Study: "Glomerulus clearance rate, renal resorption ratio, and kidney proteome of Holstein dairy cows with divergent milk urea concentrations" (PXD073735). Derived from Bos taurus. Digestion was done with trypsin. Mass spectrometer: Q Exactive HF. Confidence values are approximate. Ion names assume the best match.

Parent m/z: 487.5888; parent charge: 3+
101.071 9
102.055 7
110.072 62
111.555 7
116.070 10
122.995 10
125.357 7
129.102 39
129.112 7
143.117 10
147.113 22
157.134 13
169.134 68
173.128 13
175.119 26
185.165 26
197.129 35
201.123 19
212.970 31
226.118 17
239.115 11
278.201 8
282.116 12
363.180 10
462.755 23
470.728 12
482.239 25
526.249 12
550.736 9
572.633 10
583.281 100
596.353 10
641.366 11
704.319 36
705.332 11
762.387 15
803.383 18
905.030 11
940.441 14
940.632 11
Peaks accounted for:
- 101.071: Imm-Q
- 110.072: Imm-H
- 129.102: y1-H2O
- 147.113: y1
- 169.134: a2
- 197.129: b2
- 226.118: internal-PQ
- 470.728: y8++
- 526.249: y9-NH3++
- 583.281: y10++
- 704.319: y6
- 803.383: y7
- 940.441: y8
What it could be: {"VPVPQHVAQDQDK": "99%"}
Precursor error: +1.8 ppm
Explained intensity: 55%
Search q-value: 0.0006
Protein: leucine--tRNA ligase (LARS2, E1B768)
Residues: 853-865
Taxon: Bos taurus
Measured neutral mass: 1459.745 Da
Order taken from the database: V1-P2, P4-Q5, A8-D12